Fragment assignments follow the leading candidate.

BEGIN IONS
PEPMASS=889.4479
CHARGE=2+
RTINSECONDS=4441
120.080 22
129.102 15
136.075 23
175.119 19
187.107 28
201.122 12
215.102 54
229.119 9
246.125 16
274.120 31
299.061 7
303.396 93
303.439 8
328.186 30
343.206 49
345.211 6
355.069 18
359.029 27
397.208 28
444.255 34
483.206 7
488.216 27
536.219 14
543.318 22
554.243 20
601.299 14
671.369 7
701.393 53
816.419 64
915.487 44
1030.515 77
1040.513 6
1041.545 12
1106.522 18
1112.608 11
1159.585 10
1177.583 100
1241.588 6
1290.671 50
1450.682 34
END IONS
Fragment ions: y1 +R at 175.119; y3 +PA at 343.206; y4 +T at 444.255; y5 +V at 543.318; y7 +GT at 701.393; y8 +D at 816.419; y9 +V at 915.487; y10 +D at 1030.515; y11 +F at 1177.583; y12 +L at 1290.671; b2 +DV at 215.102; b3 +L at 328.186; b4 +C(+57.02) at 488.216; b5 +L at 601.299; a2 at 187.107; int. TV at 201.122; int. LC(+57.02)-28 at 246.125; int. LC(+57.02) at 274.120; int. C(+57.02)LFD at 536.219; immonium F at 120.080
ID: DVLC(+57.02)LFDVDGTVTPAR [confident, 99%]
Mods: carbamidomethylation on C4; Chemical formula: C77H124N20O26S; Monoisotopic mass: 1776.8716 Da; Error: +5.4 ppm; Explained intensity: 68%; Backbone bonds with an ion: 12 of 15; From protein: Phosphomannomutase (PMM, A0A2B4SM25); Position in protein: 9-24; Observed mass: 1776.881 Da; Stretches of unproven order: D1-V2, G10-T11, P14-A15

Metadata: The origin of the sample is Stylophora pistillata. Sample conditions: material: whole body tissue; treatment: seawater pCO2 ~480 ppm (control); time: 62 days; medium: seawater at 28 C; method: Q Exactive HF, label-free. Protein cleavage by trypsin. Peptides were fragmented with HCD.